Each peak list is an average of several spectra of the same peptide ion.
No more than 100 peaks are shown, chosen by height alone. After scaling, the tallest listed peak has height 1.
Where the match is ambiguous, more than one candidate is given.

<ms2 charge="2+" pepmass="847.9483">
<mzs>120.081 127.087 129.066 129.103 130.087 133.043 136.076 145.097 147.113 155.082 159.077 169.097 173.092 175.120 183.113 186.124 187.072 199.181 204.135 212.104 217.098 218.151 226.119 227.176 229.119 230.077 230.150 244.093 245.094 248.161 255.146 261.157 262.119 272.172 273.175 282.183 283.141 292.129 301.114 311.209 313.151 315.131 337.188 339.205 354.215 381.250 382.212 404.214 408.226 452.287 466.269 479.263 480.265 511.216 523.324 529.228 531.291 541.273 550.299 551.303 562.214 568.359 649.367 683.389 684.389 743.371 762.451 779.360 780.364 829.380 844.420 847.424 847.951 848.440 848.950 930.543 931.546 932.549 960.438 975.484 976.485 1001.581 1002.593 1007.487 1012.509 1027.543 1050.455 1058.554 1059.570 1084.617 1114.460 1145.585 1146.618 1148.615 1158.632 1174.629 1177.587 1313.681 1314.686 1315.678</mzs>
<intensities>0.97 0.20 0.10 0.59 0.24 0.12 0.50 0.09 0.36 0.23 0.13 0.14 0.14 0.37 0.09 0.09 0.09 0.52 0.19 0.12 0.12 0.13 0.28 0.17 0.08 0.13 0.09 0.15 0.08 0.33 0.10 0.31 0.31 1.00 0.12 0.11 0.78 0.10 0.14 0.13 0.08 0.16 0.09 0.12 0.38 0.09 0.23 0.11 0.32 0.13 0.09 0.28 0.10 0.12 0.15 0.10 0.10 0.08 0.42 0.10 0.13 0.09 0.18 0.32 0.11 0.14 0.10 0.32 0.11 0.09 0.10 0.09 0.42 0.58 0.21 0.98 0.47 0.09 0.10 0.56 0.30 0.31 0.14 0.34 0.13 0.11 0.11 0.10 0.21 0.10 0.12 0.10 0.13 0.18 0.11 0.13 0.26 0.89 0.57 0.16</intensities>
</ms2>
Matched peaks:
m/z 120.08: imm. F
m/z 129.10: y1-H2O
m/z 130.09: y1-NH3
m/z 133.04: imm. C(cam)
m/z 147.11: y1
m/z 230.15: y2-H2O
m/z 248.16: y2
m/z 568.36: b5
m/z 683.39: b6
m/z 684.39: b6 M+1
m/z 847.95: prec++
m/z 848.44: prec++ M+1
m/z 848.95: prec++ M+2
m/z 1012.51: y9
m/z 1027.54: b10
m/z 1146.62: a11
m/z 1174.63: b11
Candidates:
#1 RAVQLN(deam)SLSGFC(cam)LTK (90%)
Modified residues: deamidation on N6 and carbamidomethylation on C12
Molecular formula: C73H123N21O23S
Theoretical neutral mass: 1693.8821 Da
Explained intensity: 22%
Bond coverage: 6 of 14
Taxon: Escherichia coli
Residues the ladder does not order: R1-L5, S7-G10, C12-L13

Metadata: Sample species: Escherichia coli. Dissociation method: HCD.